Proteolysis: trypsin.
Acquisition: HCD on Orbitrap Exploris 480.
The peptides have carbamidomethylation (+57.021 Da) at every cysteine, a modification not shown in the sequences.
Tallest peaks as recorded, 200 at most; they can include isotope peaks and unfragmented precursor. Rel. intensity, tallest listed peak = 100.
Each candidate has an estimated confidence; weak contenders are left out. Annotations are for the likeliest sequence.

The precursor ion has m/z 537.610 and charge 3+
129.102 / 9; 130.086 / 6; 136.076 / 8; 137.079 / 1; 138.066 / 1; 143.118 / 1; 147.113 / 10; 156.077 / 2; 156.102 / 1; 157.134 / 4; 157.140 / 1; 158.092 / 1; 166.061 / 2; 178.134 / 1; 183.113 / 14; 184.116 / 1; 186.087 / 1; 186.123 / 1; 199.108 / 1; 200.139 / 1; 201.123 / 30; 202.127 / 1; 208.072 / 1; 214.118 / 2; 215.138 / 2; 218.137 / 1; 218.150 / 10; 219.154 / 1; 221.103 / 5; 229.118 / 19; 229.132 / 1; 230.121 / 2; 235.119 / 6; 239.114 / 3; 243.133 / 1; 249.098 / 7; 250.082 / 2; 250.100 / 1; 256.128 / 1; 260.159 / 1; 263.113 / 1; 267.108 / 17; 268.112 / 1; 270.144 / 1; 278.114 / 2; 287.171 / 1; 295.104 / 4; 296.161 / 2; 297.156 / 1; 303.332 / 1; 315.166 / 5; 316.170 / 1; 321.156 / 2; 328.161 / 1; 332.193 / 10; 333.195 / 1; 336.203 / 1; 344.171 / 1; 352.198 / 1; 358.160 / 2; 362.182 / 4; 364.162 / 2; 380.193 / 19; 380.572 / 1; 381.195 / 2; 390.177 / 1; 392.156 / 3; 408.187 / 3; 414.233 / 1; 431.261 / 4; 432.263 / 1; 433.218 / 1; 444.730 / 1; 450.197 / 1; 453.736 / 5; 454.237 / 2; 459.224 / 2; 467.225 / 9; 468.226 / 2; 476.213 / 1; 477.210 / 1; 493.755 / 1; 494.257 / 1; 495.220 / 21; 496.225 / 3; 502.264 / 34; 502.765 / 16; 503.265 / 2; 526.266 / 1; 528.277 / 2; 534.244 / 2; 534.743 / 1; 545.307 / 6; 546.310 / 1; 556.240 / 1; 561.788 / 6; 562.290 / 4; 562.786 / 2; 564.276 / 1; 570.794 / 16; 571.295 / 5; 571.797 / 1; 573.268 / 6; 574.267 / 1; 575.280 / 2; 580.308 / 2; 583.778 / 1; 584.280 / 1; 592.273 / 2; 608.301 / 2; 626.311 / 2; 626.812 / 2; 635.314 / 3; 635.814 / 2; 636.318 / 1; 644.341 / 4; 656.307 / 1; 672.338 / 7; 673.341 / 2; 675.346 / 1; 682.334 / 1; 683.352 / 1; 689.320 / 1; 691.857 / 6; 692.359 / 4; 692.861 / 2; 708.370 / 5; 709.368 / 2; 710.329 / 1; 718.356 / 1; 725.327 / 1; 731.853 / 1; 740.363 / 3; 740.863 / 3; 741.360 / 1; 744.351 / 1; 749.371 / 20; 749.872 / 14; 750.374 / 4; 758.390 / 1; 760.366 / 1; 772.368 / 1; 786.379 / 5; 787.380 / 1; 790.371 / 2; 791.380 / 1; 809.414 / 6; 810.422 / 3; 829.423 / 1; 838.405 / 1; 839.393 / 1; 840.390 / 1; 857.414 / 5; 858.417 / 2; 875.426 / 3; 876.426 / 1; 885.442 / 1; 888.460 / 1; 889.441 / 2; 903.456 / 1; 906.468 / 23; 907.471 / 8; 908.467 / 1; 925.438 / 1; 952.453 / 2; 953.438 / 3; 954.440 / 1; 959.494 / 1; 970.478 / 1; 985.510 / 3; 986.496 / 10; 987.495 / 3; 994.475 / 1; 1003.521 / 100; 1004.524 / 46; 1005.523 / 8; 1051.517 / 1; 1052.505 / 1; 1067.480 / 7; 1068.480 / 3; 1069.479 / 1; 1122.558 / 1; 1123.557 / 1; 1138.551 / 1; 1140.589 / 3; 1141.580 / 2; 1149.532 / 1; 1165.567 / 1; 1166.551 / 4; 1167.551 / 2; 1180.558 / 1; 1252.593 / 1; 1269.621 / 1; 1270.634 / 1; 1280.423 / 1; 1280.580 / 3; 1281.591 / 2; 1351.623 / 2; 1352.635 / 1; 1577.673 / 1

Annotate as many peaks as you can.
147.11 y1 | 218.15 y2 | 332.19 y3 | 431.26 y4 | 545.31 y5 | 708.37 y6 | 809.41 y7 | 906.47 y8 | 453.74 y8^2+ | 1003.52 y9 | 502.26 y9^2+ | 1140.59 y10 | 570.79 y10^2+ | 1269.62 y11 | 635.31 y11^2+ | 691.86 y12^2+ | 749.37 y13^2+ | 229.12 b2 | 608.30 b5 | 903.46 b8 | 1180.56 b10 | 129.10 y1-H2O | 130.09 y1-NH3 | 200.14 y2-H2O | 315.17 y3-NH3 | 414.23 y4-NH3 | 528.28 y5-NH3 | 888.46 y8-H2O | 889.44 y8-NH3 | 444.73 y8-H2O^2+ | 985.51 y9-H2O | 986.50 y9-NH3 | 493.76 y9-NH3^2+ | 1123.56 y10-NH3 | 561.79 y10-H2O^2+ | 1252.59 y11-NH3 | 626.31 y11-H2O^2+ | 740.36 y13-H2O^2+ | 740.86 y13-NH3^2+ | 885.44 b8-H2O | 201.12 a2 | 580.31 a5 | 158.09 internal NA-CO | 186.09 internal NA | 186.12 internal NV-CO | 199.11 internal PT | 214.12 internal NV | 215.14 internal IE-CO | 235.12 internal HP | 239.11 internal EH-CO | 243.13 internal IE | 249.10 internal EH-H2O | 267.11 internal EH | 278.11 internal YN | 296.16 internal PPT | 328.16 internal NVN | 358.16 internal DIE | 362.18 internal IEH-H2O | 364.16 internal EHP | 380.19 internal IEH | 433.22 internal HPPT | 459.22 internal PPTY | 476.21 internal PTYN | 495.22 internal DIEH | 573.27 internal PPTYN | 575.28 internal PTYNV | 672.34 internal PPTYNV | 136.08 immonium Y | 137.08 immonium Y M+1 | 202.13 a2 M+1 | 219.15 y2 M+1 | 230.12 b2 M+1 | 250.10 internal EH-H2O M+1 | 268.11 internal EH M+1 | 316.17 y3-NH3 M+1 | 333.20 y3 M+1 | 381.20 internal IEH M+1 | 432.26 y4 M+1 | 454.24 y8^2+ M+1 | 494.26 y9-NH3^2+ M+1 | 496.23 internal DIEH M+1 | 502.77 y9^2+ M+1 | 503.27 y9^2+ M+2 | 546.31 y5 M+1 | 562.29 y10-H2O^2+ M+1 | 571.30 y10^2+ M+1 | 571.80 y10^2+ M+2 | 574.27 internal PPTYN M+1 | 626.81 y11-H2O^2+ M+1 | 635.81 y11^2+ M+1 | 636.32 y11^2+ M+2 | 673.34 internal PPTYNV M+1 | 692.36 y12^2+ M+1 | 692.86 y12^2+ M+2 | 709.37 y6 M+1 | 741.36 y13-NH3^2+ M+1 | 749.87 y13^2+ M+1 | 750.37 y13^2+ M+2 | 810.42 y7 M+1 | 907.47 y8 M+1 | 908.47 y8 M+2 | 987.50 y9-NH3 M+1 | 1004.52 y9 M+1 | 1005.52 y9 M+2 | 1270.63 y11 M+1

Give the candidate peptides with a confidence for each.
#1 LDIEHPPTYNVNAK, very high